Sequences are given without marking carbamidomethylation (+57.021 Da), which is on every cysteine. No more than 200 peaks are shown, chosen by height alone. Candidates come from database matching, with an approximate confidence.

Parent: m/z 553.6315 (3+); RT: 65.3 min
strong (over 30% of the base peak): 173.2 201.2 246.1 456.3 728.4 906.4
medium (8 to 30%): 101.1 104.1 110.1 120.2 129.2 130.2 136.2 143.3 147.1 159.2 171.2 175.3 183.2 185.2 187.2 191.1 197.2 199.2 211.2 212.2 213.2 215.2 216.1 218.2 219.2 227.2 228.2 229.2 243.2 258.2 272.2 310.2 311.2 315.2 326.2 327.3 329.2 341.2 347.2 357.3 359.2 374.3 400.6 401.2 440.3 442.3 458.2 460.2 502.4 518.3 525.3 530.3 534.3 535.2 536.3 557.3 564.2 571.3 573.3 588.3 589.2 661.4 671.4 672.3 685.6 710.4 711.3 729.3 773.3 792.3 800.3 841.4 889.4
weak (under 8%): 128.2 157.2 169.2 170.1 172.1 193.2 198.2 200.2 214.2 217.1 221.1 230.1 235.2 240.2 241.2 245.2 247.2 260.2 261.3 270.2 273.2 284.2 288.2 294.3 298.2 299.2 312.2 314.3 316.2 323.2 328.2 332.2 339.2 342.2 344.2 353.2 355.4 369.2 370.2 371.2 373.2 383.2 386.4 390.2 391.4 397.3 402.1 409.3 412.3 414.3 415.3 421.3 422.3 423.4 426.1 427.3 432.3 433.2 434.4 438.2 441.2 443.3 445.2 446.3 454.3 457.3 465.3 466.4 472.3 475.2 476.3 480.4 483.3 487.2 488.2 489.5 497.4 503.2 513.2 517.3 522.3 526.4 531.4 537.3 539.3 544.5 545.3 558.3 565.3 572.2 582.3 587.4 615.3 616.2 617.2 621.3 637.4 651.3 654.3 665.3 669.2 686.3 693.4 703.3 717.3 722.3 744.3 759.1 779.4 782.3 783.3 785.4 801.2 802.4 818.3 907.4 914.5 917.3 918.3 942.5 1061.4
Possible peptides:
#1 MNTLEQTIGNTPLVK (99%)
Cleavages seen: 12 of 14; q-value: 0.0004; Precursor neutral mass: 1657.873 Da; Order not shown by the fragments: M1-T3
Peak assignments: 147.1 (y1); 246.1 (y2); 341.2 (y3-18); 347.2 (b3); 359.2 (y3); 456.3 (y4); 457.3 (y4 isotope); 460.2 (b4); 536.3 (y10^2); 557.3 (y5); 589.2 (b5); 671.4 (y6); 717.3 (b6); 728.4 (y7); 729.3 (y7 isotope); 800.3 (b7-18); 801.2 (b7-18 isotope); 818.3 (b7); 841.4 (y8); 942.5 (y9)

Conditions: Sample origin: Salmonella phage SPN3US. Recorded for this sample: material: cells; medium: M9CA medium with glucose. Digest: trypsin. Spectra from Orbitrap Fusion Lumos. Low-resolution MS/MS; allow 0.5 m/z on fragment masses.